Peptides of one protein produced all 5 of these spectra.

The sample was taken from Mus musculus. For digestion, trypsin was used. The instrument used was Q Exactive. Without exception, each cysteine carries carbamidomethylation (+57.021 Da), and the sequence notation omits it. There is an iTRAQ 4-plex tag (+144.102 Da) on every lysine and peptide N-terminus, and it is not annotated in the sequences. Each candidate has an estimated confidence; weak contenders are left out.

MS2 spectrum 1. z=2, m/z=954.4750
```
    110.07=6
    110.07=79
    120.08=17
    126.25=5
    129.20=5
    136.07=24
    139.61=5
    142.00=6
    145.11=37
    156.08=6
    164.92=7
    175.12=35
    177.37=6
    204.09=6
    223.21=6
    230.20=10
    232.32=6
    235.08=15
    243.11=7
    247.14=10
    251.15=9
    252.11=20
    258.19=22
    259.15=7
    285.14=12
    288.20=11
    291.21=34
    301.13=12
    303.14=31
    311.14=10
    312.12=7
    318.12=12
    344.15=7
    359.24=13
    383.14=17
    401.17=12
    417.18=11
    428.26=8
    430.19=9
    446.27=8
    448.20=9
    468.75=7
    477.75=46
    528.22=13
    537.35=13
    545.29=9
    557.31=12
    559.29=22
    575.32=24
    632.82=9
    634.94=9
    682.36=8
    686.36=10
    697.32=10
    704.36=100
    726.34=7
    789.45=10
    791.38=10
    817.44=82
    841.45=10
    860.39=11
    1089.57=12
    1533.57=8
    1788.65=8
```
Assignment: ITSEELHYFVQNHF (near certain, 99%)
Annotation:
- 110.07: Imm-H
- 120.08: Imm-F
- 136.07: Imm-Y
- 145.11: intact tag
- 230.20: a1
- 243.11: internal QN
- 247.14: internal FV
- 251.15: internal LH
- 252.11: internal NH
- 258.19: b1
- 285.14: y2-H2O
- 301.13: internal HY
- 303.14: y2
- 311.14: internal YF
- 359.24: b2
- 417.18: y3
- 428.26: b3-H2O
- 446.27: b3
- 448.20: internal HYF
- 468.75: b7-H2O^2
- 477.75: b7^2
- 528.22: y4-NH3
- 557.31: b4-H2O
- 559.29: b8^2
- 575.32: b4
- 632.82: b9^2
- 682.36: b10^2
- 686.36: b5-H2O
- 704.36: b5
- 791.38: y6
- 817.44: b6

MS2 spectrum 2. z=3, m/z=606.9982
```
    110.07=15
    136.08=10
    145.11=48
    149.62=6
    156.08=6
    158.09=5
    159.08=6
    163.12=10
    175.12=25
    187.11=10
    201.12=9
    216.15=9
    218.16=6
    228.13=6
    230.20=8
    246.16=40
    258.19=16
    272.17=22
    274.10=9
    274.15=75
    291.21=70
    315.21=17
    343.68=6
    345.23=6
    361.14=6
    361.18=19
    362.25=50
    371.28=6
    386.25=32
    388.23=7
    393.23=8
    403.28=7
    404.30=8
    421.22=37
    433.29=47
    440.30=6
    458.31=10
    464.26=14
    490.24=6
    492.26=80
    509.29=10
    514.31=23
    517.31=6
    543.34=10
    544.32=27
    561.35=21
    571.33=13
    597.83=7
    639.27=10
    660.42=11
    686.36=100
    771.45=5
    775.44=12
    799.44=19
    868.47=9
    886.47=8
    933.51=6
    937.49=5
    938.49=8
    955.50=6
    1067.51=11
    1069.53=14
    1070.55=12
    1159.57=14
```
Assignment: AVAQGN(+0.98)LSSADVQAAK (near certain, 99%)
Annotation:
- 145.11: intact tag
- 159.08: internal SA
- 201.12: internal LS
- 216.15: b1
- 228.13: internal VQ
- 274.10: internal SAD
- 291.21: y1
- 315.21: b2
- 345.23: y2-NH3
- 361.14: internal SSAD
- 362.25: y2
- 386.25: b3
- 433.29: y3
- 514.31: b4
- 543.34: y4-H2O
- 544.32: y4-NH3
- 561.35: y4
- 571.33: b5
- 660.42: y5
- 686.36: b6
- 771.45: a7
- 775.44: y6
- 799.44: b7
- 868.47: b8-H2O
- 886.47: b8
- 933.51: y8
- 955.50: b9-H2O
- 1159.57: b11

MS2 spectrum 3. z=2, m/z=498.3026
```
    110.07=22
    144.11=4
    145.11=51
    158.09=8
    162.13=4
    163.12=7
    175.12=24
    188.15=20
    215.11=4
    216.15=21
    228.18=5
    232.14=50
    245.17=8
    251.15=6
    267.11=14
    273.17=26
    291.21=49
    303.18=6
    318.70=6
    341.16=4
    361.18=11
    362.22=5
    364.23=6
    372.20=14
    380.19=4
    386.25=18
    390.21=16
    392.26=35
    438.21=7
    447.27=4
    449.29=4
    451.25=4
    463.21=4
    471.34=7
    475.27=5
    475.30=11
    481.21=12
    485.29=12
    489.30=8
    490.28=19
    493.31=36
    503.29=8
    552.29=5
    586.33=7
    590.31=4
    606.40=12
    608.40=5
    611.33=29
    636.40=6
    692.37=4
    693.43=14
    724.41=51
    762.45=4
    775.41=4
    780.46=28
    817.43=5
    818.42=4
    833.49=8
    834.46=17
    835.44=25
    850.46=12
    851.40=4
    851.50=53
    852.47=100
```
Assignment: ASSLTTK (near certain, 99%)
Annotation:
- 145.11: intact tag
- 188.15: a1
- 216.15: b1
- 291.21: y1
- 303.18: b2
- 362.22: a3
- 372.20: b3-H2O
- 390.21: b3
- 392.26: y2
- 475.30: y3-H2O
- 485.29: b4-H2O
- 489.30: parent-H2O^2
- 493.31: y3
- 503.29: b4
- 586.33: b5-H2O
- 606.40: y4
- 693.43: y5
- 762.45: y6-H2O
- 780.46: y6

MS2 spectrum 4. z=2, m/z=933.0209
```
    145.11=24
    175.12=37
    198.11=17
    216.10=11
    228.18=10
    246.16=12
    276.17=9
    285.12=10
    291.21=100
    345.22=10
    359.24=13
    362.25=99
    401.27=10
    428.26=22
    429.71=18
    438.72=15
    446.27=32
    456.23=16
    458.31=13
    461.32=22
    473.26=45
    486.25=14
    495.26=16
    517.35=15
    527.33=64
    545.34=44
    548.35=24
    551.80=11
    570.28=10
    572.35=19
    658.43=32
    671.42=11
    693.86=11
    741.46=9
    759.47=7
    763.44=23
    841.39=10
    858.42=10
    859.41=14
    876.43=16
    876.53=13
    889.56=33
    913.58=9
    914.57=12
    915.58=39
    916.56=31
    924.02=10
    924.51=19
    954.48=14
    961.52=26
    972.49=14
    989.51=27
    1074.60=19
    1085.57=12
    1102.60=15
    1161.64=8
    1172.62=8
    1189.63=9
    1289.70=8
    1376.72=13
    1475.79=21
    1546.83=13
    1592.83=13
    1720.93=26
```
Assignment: RGN(+0.98)NTTSLLSQSVAK (near certain, 98%)
Annotation:
- 145.11: intact tag
- 216.10: internal NT
- 291.21: y1
- 345.22: y2-NH3
- 362.25: y2
- 429.71: b7-H2O^2
- 438.72: b7^2
- 456.23: b3-NH3
- 461.32: y3
- 473.26: b3
- 486.25: b8-H2O^2
- 495.26: b8^2
- 548.35: y4
- 551.80: b9^2
- 570.28: b4-NH3
- 693.86: b12-H2O^2
- 763.44: y6
- 858.42: b7-H2O
- 859.41: b7-NH3
- 876.43: b7
- 876.53: y7
- 924.02: parent-H2O^2
- 924.51: parent-NH3^2
- 961.52: a8
- 972.49: b8-NH3
- 989.51: b8
- 1074.60: a9
- 1085.57: b9-NH3
- 1102.60: b9
- 1161.64: a10
- 1189.63: b10
- 1546.83: y14-H2O

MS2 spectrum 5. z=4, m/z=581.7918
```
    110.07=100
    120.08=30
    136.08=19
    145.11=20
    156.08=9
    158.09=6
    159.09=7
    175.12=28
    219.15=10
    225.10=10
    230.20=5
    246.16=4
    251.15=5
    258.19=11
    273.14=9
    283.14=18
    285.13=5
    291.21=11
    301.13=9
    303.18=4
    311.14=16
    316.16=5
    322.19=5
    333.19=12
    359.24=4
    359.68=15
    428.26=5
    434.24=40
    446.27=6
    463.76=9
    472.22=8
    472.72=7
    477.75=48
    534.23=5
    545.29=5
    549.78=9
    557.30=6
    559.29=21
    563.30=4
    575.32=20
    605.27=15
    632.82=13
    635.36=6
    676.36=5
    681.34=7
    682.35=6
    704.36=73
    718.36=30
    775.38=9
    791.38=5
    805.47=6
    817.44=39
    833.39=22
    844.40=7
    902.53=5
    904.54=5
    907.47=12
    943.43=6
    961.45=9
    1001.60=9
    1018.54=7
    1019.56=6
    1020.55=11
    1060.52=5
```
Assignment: ITSEELHYFVQN(+0.98)HFTSAR (near certain, 99%)
Annotation:
- 110.07: Imm-H
- 120.08: Imm-F
- 136.08: Imm-Y
- 145.11: intact tag
- 158.09: y1-NH3
- 175.12: y1
- 230.20: a1
- 246.16: y2
- 251.15: internal LH
- 258.19: b1
- 273.14: internal HY-CO
- 283.14: internal YF-CO
- 285.13: internal HF
- 301.13: internal HY
- 311.14: internal YF
- 316.16: y3-NH3
- 333.19: y3
- 359.24: b2
- 359.68: y6^2
- 428.26: b3-H2O
- 434.24: y4
- 446.27: b3
- 472.22: y8-H2O^2
- 472.72: y8-NH3^2
- 477.75: b7^2
- 557.30: b4-H2O
- 559.29: b8^2
- 563.30: y5-H2O
- 575.32: b4
- 632.82: b9^2
- 676.36: a5
- 682.35: b10^2
- 704.36: b5
- 718.36: y6
- 817.44: b6
- 833.39: y7
- 943.43: y8-H2O
- 961.45: y8
- 1060.52: y9

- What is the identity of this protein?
  Cytochrome b-c1 complex subunit 2, mitochondrial (Uqcrc2, Q9DB77).

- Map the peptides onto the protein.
  ASSLTTK (86-92), ITSEELHYFVQNHF (200-213), ITSEELHYFVQNHFTSAR (200-217), RGNNTTSLLSQSVAK (301-315), AVAQGNLSSADVQAAK (360-375).

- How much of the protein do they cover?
  56/453 residues (12%).